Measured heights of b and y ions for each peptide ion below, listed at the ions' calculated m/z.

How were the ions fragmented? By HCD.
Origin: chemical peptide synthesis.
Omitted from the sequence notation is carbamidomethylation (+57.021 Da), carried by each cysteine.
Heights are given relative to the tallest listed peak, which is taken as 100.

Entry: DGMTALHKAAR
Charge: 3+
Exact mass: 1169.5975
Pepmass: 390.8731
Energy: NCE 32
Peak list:
(173.056 15%) b2
(175.119 28%) y1
(246.156 9%) y2
(291.677 94%) y5^2
(304.096 2%) b3
(317.193 52%) y3
(348.219 43%) y6^2
(383.738 43%) y7^2
(434.262 100%) y8^2
(445.288 93%) y4
(499.782 14%) y9^2
(528.293 9%) y10^2
(582.347 77%) y5
(695.431 29%) y6
(766.468 15%) y7
(867.516 8%) y8

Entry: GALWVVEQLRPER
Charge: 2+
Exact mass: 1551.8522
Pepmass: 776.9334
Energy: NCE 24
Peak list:
(175.119 100%) y1
(242.150 51%) b3
(399.733 17%) y6^2
(401.214 89%) y3
(428.229 32%) b4
(513.788 10%) y8^2
(527.298 40%) b5
(626.366 11%) b6
(656.362 17%) y10^2
(755.409 53%) b7
(798.458 54%) y6
(883.467 11%) b8
(927.501 9%) y7
(996.551 14%) b9
(1026.569 15%) y8
(1125.637 8%) y9
(1152.652 76%) b10
(1378.748 60%) b12

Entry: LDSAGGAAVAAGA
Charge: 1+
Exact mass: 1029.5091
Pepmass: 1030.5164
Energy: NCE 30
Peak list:
(147.076 2%) y2
(218.114 5%) y3
(289.151 6%) y4
(387.187 6%) b4
(388.219 5%) y5
(444.209 4%) b5
(459.256 5%) y6
(501.230 15%) b6
(572.267 60%) b7
(643.305 100%) b8
(742.373 49%) b9
(813.410 28%) b10
(884.447 7%) b11
(941.469 2%) b12

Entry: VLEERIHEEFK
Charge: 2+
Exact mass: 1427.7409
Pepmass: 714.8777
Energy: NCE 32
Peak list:
(147.113 42%) y1
(213.160 26%) b2
(294.181 74%) y2
(342.202 3%) b3
(423.224 19%) y3
(439.248 20%) b7^2
(479.759 4%) y7^2
(503.769 35%) b8^2
(544.280 22%) y8^2
(552.266 17%) y4
(568.291 100%) b9^2
(608.801 17%) y9^2
(627.346 19%) b5
(641.825 38%) b10^2
(665.344 29%) y10^2
(689.325 14%) y5
(740.430 13%) b6
(802.409 4%) y6
(877.489 36%) b7
(958.510 4%) y7
(1006.532 32%) b8
(1087.553 9%) y8
(1135.574 59%) b9
(1216.596 26%) y9
(1282.643 13%) b10
(1329.680 6%) y10